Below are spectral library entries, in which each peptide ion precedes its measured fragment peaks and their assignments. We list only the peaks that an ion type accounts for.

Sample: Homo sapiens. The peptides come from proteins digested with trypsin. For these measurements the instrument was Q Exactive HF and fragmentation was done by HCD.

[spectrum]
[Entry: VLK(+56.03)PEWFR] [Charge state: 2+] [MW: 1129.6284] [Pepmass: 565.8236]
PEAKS
84.045 3 Imm-E-H2O
86.097 33 Imm-L/I
120.081 3 Imm-F
175.120 11 y1
185.166 20 a2
213.161 7 b2
227.104 2 PE internal
298.214 5 LK(+56.03) internal
367.686 5 y5^2
397.282 14 b3
459.745 9 y6^2
508.270 8 y3
637.314 4 y4
717.341 4 y5-NH3
734.364 100 y5
901.458 2 y6-NH3
918.486 25 y6
1031.560 3 y7
Estimated confidence: probable